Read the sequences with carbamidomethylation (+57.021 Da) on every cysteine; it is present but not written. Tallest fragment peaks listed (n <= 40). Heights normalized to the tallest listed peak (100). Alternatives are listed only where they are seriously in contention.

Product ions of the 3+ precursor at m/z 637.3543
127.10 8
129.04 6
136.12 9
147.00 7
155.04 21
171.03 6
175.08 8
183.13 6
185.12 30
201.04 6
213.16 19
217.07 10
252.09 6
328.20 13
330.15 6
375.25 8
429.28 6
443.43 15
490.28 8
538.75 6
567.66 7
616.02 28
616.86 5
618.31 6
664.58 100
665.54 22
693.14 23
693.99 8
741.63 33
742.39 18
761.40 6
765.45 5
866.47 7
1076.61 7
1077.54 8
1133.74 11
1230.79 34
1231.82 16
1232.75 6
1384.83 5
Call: VLDTPGPPGPITFKDVTR
Probability: 0.99
Lower-ranked matches: -
Modified residues: none | Chemical formula: C87H140N22O26 | Calculated mass: 1909.0309 Da | Intensity explained: 71% | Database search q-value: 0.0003 | Taxon: Homo sapiens | Observed mass: 1909.041 Da | Residues the ladder does not order: V1-L2, P10-I11, V16-T17
Annotated peaks:
175.08,y1
185.12,a2
213.16,b2
328.20,b3
375.25,y3
429.28,b4
443.43,y12+++
490.28,y4
538.75,y9++
567.66,y10++
616.02,y11++
618.31,y5
664.58,y12++
693.14,y13++
741.63,y14++
765.45,y6
866.47,y7
1076.61,y9
1133.74,y10
1230.79,y11
1231.82,y11 13C
1384.83,y13

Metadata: The sample was sourced from Homo sapiens. Recorded for this sample: material: endomyocardial biopsy, amyloid-rich microdissected area; clinical group: cardiac amyloidosis; extract: S-Trap tryptic digest. Digestion enzyme: trypsin. Instrument: Orbitrap Fusion; fragmentation: HCD. MS2 resolution: low (0.5 m/z tolerance).